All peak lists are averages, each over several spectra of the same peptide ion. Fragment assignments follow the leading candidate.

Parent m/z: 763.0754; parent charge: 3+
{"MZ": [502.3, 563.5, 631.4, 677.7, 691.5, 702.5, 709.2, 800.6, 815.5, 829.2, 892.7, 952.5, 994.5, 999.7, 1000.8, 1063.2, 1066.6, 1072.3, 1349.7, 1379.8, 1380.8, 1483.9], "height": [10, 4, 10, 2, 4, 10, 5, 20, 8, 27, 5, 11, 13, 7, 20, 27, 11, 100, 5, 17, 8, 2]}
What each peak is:
563.5 → y5
952.5 → y8
829.2 → y11²⁺
502.3 → b3
631.4 → b4
1000.8 → b13²⁺
Potential peptides:
- [+144.1021]-EVEEC[+57.0215]K[+144.1021]K[+144.1021]EYPGAFIR	fairly confident, 90%
Chemical formula: C94[13C]9H163N24[15N]3O29S; Calculated monoisotopic mass: 2286.2044 Da; Matched intensity: 25%; Order not fixed by the main ion series: E1-E3, C5-K7, E8-P10, G11-F13, I14-R15

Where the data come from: In terms of species, the sample is from Arabidopsis thaliana. Fragmentation technique: CID. Low-resolution MS/MS; allow 0.5 m/z on fragment masses.